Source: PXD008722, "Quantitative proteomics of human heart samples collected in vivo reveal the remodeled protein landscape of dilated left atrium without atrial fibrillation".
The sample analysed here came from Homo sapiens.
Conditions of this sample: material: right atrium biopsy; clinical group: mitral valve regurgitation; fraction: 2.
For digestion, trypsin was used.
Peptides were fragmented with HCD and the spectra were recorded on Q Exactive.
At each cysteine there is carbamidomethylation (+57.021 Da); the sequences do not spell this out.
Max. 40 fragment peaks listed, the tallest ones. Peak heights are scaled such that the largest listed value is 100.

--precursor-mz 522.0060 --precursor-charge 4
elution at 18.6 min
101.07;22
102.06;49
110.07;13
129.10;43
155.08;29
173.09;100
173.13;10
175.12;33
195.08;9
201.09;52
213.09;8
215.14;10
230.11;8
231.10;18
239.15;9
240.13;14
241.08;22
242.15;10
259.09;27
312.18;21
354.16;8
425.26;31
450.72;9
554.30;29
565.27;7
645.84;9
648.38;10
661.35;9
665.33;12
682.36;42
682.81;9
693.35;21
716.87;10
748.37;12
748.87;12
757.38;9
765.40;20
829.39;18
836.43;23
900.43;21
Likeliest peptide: AEEEIQKQTQAM[+15.9949]QELHR
How sure: near certain, 99%
Other candidates: none
PTMs: oxidation on M12
Molecular formula: C85H141N27O32S
Precursor error: -0.4 ppm
Explained intensity: 79%
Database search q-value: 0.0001
Protein: GTPase IMAP family member 4 (GIMAP4, Q9NUV9)
Measured neutral mass: 2083.995 Da
Fragment ions:
y1 175.12
y2 312.18
y3 425.26
y4 554.30
y5 682.36
y6 829.39
y7 900.43
y7^2 450.72
y9^2 565.27
y11^2 693.35
y12^2 757.38
b2 201.09
y5-NH3 665.33
y6-CH4SO 765.40
y7-CH4SO 836.43
y11-CH4SO^2 661.35
y12-H2O^2 748.37
y12-NH3^2 748.87
a2 173.09
int(QT) 230.11
int(EE-CO) 231.10
int(EE-H2O) 241.08
int(IQ) 242.15
int(EE) 259.09
immonium Q 101.07
immonium E 102.06
immonium H 110.07